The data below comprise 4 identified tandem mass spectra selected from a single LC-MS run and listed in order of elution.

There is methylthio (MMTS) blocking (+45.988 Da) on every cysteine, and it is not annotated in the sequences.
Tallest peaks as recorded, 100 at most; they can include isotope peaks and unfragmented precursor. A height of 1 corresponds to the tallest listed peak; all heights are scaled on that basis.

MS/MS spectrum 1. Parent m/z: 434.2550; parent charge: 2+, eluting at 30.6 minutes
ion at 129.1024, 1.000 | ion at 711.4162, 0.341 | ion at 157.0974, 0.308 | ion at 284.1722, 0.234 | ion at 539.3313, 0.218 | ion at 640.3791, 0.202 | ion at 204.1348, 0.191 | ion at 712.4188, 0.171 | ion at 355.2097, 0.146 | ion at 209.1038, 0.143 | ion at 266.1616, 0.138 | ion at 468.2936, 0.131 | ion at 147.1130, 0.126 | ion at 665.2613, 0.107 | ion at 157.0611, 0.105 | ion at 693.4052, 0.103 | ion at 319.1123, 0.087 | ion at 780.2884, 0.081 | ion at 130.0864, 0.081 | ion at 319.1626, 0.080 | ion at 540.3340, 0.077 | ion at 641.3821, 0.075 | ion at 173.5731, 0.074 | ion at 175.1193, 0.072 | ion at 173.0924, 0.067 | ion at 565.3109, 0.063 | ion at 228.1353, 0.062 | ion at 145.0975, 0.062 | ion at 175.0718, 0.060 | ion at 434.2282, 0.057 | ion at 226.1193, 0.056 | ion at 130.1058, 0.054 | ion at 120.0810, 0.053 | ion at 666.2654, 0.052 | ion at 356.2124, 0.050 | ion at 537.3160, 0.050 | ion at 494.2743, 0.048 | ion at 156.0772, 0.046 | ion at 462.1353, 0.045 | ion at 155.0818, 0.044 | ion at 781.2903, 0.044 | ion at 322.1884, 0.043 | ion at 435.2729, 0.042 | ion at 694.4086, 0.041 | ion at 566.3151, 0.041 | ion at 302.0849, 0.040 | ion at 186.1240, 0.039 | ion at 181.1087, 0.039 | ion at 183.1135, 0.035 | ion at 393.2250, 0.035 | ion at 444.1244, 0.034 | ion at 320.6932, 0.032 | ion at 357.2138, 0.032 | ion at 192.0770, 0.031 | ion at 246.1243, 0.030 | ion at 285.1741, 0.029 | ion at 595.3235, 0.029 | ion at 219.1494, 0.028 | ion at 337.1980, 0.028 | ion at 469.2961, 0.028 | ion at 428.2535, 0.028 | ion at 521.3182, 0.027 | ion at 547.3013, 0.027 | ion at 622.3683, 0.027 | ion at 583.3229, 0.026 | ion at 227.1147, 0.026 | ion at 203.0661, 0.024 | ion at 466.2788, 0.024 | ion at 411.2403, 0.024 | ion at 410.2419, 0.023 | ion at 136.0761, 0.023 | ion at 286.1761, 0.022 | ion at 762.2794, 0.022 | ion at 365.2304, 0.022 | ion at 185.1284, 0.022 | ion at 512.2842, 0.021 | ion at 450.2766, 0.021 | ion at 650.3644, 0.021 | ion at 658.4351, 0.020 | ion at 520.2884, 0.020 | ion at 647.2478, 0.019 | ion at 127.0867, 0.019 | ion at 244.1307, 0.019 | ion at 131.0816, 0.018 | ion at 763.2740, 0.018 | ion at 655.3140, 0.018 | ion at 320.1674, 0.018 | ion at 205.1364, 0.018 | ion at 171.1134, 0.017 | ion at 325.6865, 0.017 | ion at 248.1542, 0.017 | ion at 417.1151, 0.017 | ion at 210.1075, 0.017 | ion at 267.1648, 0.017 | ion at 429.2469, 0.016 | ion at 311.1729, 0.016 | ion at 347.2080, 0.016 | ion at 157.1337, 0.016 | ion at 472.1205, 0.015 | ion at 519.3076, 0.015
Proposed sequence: GVATALAHK [0.99]
Intensity explained: 66%
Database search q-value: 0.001
Cleavage: one end was not made by the enzyme
Fragment matches: 147.11 y1+, 284.17 y2+, 355.21 y3+, 468.29 y4+, 539.33 y5+, 640.38 y6+, 320.69 y6++, 711.42 y7+, 157.10 b2+, 228.14 b3+, 130.09 y1-NH3+, 266.16 y2-H2O+, 337.20 y3-H2O+, 622.37 y6-H2O+, 693.41 y7-H2O+, 347.21 y7-H2O++, 311.17 b4-H2O+, 129.10 a2+, 145.10 internal-AT-CO, 155.08 internal-AT-H2O, 157.13 internal-AL-CO, 171.11 internal-VA, 173.09 internal-AT, 181.11 internal-AH-CO, 185.13 internal-AL, 209.10 internal-AH, 226.12 internal-ATA-H2O, 244.13 internal-ATA, 286.18 internal-TAL, 322.19 internal-LAH, 357.21 internal-ATAL, 393.23 internal-ALAH, 130.11 a2+ iso1, 210.11 internal-AH iso1, 267.16 y2-H2O+ iso1, 285.17 y2+ iso1, 356.21 y3+ iso1, 469.30 y4+ iso1, 540.33 y5+ iso1, 641.38 y6+ iso1, 694.41 y7-H2O+ iso1, 712.42 y7+ iso1

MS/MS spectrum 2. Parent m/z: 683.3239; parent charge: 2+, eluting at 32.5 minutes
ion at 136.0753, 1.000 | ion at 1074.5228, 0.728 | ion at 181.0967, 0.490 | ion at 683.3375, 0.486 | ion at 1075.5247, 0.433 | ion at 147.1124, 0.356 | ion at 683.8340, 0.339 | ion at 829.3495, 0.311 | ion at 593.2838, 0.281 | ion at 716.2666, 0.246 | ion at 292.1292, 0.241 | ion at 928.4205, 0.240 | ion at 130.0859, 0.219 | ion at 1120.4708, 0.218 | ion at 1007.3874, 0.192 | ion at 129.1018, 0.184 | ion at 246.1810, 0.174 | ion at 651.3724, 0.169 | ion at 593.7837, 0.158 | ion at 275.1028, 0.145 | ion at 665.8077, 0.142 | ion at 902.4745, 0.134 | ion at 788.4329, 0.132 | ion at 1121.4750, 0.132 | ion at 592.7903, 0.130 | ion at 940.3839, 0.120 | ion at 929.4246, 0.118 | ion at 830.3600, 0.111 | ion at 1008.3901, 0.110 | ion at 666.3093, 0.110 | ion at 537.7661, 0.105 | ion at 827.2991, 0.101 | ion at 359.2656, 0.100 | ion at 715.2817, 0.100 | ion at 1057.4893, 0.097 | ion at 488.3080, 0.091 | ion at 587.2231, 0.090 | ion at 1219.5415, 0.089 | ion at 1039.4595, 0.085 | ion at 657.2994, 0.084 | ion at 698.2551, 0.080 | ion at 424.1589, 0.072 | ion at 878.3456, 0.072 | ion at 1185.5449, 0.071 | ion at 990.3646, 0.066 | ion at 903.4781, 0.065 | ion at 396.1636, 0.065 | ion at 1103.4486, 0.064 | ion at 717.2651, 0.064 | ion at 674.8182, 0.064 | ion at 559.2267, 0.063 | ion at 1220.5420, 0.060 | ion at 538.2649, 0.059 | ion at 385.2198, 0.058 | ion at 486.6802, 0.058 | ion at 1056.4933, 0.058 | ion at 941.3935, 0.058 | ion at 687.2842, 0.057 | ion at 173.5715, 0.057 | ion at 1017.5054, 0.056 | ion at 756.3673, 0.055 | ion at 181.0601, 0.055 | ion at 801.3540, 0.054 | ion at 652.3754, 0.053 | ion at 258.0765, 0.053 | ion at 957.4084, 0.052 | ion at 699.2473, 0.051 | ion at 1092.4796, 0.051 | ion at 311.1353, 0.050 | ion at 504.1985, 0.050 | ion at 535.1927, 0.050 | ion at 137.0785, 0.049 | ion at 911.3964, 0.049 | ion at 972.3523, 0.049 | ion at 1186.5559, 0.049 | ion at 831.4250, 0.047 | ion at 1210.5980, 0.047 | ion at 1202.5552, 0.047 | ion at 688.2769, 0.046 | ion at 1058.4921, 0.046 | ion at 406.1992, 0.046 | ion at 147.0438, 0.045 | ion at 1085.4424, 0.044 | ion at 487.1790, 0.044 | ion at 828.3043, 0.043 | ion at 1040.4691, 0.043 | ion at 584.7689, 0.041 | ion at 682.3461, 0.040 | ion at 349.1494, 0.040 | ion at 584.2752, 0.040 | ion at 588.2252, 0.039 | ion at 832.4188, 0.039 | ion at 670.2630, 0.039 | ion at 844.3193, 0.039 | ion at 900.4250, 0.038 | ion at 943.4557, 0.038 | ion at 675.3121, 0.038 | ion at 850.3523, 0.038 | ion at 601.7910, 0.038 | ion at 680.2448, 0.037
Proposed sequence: YQGDNHYELVK [0.99]
Intensity explained: 59%
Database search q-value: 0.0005
Cleavage: one end was not made by the enzyme
Fragment matches: 147.11 y1+, 246.18 y2+, 359.27 y3+, 488.31 y4+, 651.37 y5+, 788.43 y6+, 902.47 y7+, 1017.51 y8+, 1074.52 y9+, 537.77 y9++, 601.79 y10++, 292.13 b2+, 349.15 b3+, 715.28 b6+, 878.35 b7+, 1007.39 b8+, 504.20 b8++, 1120.47 b9+, 1219.54 b10+, 129.10 y1-H2O+, 130.09 y1-NH3+, 1057.49 y9-NH3+, 1185.54 y10-NH3+, 592.79 y10-H2O++, 593.28 y10-NH3++, 275.10 b2-NH3+, 698.26 b6-NH3+, 990.36 b8-NH3+, 1103.45 b9-NH3+, 687.28 a6+, 850.35 a7+, 1092.48 a9+, 674.82 p-NH3++, 406.20 internal-YEL, 424.16 internal-GDNH, 136.08 imm(Y), 137.08 imm(Y) iso1, 538.26 y9++ iso1, 593.78 y10-NH3++ iso1, 652.38 y5+ iso1, 903.48 y7+ iso1, 1008.39 b8+ iso1, 1058.49 y9-NH3+ iso1, 1075.52 y9+ iso1, 1121.48 b9+ iso1, 1186.56 y10-NH3+ iso1, 1220.54 b10+ iso1

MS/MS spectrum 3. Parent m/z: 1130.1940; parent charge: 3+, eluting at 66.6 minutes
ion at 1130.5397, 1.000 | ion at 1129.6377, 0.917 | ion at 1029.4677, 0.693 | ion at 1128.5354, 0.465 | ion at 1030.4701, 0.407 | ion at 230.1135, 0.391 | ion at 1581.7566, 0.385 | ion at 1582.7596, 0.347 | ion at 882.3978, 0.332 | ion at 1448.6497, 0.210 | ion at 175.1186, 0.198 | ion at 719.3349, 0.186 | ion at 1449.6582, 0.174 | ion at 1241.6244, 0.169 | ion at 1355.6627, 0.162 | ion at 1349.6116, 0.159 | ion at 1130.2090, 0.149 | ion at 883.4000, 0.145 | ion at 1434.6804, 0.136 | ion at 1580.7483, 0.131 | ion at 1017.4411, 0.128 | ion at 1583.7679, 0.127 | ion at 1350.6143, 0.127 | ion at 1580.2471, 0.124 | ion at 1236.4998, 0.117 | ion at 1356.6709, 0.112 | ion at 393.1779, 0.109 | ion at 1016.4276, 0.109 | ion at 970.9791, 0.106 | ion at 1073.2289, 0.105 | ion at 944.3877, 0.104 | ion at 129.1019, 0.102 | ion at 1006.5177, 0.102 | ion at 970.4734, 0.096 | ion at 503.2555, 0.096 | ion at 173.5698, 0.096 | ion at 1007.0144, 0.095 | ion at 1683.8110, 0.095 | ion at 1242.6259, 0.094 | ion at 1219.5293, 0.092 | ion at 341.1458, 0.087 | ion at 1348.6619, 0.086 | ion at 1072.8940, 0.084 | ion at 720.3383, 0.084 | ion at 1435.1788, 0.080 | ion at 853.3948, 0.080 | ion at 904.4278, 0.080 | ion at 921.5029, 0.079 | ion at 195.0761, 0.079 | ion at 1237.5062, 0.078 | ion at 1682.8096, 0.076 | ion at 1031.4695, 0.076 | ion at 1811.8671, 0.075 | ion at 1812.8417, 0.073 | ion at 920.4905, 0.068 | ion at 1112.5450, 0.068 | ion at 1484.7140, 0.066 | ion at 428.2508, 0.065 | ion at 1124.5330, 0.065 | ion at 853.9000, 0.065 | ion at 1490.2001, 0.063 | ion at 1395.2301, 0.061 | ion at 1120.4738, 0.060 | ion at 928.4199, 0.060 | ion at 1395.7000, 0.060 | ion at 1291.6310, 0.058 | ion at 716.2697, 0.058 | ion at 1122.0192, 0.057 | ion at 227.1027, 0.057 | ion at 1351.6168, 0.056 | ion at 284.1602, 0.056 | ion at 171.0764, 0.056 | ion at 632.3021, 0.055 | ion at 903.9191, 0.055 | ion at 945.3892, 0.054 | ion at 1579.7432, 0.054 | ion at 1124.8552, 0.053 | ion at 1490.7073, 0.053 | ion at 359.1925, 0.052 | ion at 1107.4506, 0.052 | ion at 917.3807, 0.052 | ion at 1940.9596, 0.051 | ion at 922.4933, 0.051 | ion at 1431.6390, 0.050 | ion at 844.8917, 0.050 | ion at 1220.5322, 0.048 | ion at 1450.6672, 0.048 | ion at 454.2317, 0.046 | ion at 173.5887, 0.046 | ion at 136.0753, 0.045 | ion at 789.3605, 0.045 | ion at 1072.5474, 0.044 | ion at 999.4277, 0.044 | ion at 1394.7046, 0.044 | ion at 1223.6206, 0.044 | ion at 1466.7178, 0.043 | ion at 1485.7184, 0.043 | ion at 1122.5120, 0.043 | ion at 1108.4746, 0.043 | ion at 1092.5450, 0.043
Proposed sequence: TQYQGDNHYELVKETPENLVFYSENVDR with an M+1 precursor [0.99]
Intensity explained: 56%
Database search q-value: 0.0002
Fragment matches: 175.12 y1+, 503.26 y4+, 632.30 y5+, 719.33 y6+, 882.40 y7+, 1029.47 y8+, 1128.54 y9+, 1241.62 y10+, 1355.66 y11+, 1484.71 y12+, 1581.76 y13+, 1682.81 y14+, 970.47 y16++, 1579.74 y26++, 230.11 b2+, 393.18 b3+, 944.39 b8+, 1107.45 b9+, 1236.50 b10+, 1448.65 b12+, 853.39 b14++, 903.92 b15++, 1223.62 y10-H2O+, 844.89 b14-NH3++, 1122.02 b19-NH3++, 227.10 internal-PE, 341.15 internal-PEN, 359.19 internal-KET, 454.23 internal-PENL, 136.08 imm(Y), 720.34 y6+ iso1, 853.90 b14++ iso1, 883.40 y7+ iso1, 904.43 b15++ iso1, 945.39 b8+ iso1, 970.98 y16++ iso1, 1030.47 y8+ iso1, 1031.47 y8+ iso2, 1122.51 b19-NH3++ iso1, 1237.51 b10+ iso1, 1242.63 y10+ iso1, 1356.67 y11+ iso1, 1449.66 b12+ iso1, 1450.67 b12+ iso2, 1485.72 y12+ iso1, 1580.25 y26++ iso1, 1580.75 y26++ iso2, 1582.76 y13+ iso1, 1583.77 y13+ iso2, 1683.81 y14+ iso1

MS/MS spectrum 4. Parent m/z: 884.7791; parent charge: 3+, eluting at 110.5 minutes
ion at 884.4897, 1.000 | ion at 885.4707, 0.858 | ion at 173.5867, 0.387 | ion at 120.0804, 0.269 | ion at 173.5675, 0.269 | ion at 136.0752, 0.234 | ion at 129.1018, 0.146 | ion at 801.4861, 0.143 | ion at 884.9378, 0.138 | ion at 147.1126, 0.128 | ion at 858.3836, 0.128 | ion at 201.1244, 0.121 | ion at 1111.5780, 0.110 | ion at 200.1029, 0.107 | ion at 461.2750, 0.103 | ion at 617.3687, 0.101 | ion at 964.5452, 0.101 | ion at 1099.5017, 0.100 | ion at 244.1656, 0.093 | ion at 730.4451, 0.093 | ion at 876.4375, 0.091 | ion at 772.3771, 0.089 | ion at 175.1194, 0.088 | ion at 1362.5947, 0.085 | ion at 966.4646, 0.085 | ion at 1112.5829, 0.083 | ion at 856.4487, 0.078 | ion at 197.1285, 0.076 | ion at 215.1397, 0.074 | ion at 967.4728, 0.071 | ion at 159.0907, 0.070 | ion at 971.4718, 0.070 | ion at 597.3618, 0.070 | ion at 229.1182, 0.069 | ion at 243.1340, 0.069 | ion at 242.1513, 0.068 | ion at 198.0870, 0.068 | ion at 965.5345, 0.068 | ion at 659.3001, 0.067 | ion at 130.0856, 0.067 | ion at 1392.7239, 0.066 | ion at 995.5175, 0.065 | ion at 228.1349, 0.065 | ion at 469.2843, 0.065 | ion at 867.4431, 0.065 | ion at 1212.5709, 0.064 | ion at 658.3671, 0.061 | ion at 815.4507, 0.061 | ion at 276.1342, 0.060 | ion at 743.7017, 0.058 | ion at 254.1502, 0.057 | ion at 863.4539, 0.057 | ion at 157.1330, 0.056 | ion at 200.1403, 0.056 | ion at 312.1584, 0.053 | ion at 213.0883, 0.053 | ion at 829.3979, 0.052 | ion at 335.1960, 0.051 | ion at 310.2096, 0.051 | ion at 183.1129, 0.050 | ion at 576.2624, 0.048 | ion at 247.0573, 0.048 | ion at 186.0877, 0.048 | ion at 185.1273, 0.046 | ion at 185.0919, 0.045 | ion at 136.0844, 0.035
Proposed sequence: LPSFSSSYTELQSIM(ox)YALGVGASVK with an M+1 precursor [0.90]
Intensity explained: 25%
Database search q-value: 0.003
Fragment matches: 147.11 y1+, 461.28 y5+, 617.37 y7+, 730.45 y8+, 801.49 y9+, 964.55 y10+, 1111.58 y11+, 1099.50 b10+, 1212.57 b11+, 129.10 y1-H2O+, 130.09 y1-NH3+, 228.13 internal-VGA, 242.15 internal-ALG, 120.08 imm(F), 136.08 imm(Y), 1112.58 y11+ iso1

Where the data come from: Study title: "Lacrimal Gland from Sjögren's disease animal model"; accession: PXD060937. Organism: Mus musculus. Lacrimal glands lysed in 8 M urea buffer, sonicated; 200 µg protein digested with trypsin/Lys-C on S-Trap; nanoLC (C18, 120 min gradient) on Orbitrap Fusion, DDA top-20 HCD, label-free quantitation. Recorded for this sample: material: lacrimal gland; strain: BALB/c; health: healthy control; time: 38 weeks of age; extract: urea lysate, S-Trap tryptic digest. Proteins were cut into peptides with trypsin. Which instrument and fragmentation? Orbitrap Fusion ETD and HCD.